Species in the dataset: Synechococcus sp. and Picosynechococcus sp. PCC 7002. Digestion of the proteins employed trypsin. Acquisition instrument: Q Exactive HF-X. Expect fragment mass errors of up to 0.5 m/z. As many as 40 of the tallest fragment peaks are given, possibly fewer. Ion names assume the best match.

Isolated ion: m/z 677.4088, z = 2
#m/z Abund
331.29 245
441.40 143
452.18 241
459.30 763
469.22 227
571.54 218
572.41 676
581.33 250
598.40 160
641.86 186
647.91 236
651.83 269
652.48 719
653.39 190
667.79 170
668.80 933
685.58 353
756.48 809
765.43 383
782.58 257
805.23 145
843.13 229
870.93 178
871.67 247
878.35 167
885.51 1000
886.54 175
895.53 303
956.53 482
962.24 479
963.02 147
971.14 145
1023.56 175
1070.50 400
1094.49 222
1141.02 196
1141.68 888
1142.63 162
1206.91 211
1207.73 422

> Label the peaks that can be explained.
331.29 y3 +ALK
459.30 y4 +Q
572.41 y5 +L
685.58 y6 +I
756.48 y7 +A
885.51 y8 +E
956.53 y9 +A
1070.50 y10 +N
1141.68 y11 +A
571.54 y11++
469.22 b5
598.40 b6 +E
782.58 b8 +AI
895.53 b9 +L
1023.56 b10 +Q
1094.49 b11 +A
1207.73 b12 +L
452.18 b5-NH3
581.33 b6-NH3
765.43 b8-NH3
668.80 precursor-H2O++
886.54 y8 iso1
1142.63 y11 iso1

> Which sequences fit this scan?
LVANAEAILQALK
Est. probability: 99%

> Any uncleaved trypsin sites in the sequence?
It has none.

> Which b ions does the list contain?
b5, b6, b8, b9, b10, b11 and b12.

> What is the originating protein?
Serine--tRNA ligase (serS, B1XJM0, Picosynechococcus sp.), residues 307 to 319.

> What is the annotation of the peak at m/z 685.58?
For m/z 685.58, the assignment is y6: the last 6 residues (ILQALK), charge 1+.